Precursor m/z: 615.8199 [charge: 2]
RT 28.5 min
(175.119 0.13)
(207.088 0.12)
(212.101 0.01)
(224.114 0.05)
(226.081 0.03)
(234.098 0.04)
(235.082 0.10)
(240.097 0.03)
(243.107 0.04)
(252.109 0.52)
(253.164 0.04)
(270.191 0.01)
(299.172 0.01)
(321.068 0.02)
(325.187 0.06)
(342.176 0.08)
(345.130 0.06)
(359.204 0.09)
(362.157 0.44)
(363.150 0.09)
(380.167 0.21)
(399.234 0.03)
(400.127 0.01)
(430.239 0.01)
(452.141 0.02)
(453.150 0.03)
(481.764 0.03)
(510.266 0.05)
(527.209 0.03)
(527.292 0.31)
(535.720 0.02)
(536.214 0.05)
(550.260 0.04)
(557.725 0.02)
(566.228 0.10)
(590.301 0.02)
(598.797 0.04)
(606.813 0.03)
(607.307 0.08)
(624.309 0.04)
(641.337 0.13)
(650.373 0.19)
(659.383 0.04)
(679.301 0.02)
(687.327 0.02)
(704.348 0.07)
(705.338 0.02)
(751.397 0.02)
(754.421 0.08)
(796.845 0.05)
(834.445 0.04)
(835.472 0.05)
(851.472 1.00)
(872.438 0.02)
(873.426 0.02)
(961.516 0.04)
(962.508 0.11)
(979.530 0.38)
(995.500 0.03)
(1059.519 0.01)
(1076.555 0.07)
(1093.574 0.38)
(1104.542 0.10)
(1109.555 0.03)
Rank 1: HNQPLNPAPSR (prob. 0.99)
Mods: none; Elemental formula: C52H83N19O16; Monoisotopic mass: 1229.6265 Da; Share of listed intensity explained: 77%; Source protein: Epidermal growth factor receptor (EGFR, P00533); Position in protein: 1111-1121; Taxon: Homo sapiens; Precursor neutral mass: 1229.625 Da
Peaks accounted for: 175.119 -> y1, 212.101 -> internal NP, 224.114 -> a2, 234.098 -> b2-18, 235.082 -> b2-17, 243.107 -> internal NQ, 252.109 -> b2, 325.187 -> internal PLN, 342.176 -> y3-17, 359.204 -> y3, 362.157 -> b3-18, 380.167 -> b3, 430.239 -> y4, 510.266 -> y5-17, 527.292 -> y5, 590.301 -> b5, 606.813 -> precursor-18^2, 607.307 -> precursor-17^2, 624.309 -> y6-17, 641.337 -> y6, 687.327 -> b6-17, 704.348 -> b6, 754.421 -> y7, 834.445 -> y8-17, 851.472 -> y8, 872.438 -> b8, 961.516 -> y9-18, 962.508 -> y9-17, 979.530 -> y9, 1076.555 -> y10-17, 1093.574 -> y10

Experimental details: This sample is of Homo sapiens origin. The sample: material: cells; genotype: wild type EGFR; extract: EGFR immunoprecipitate; method: AP-MS, Q Exactive. The method of fragmentation was HCD.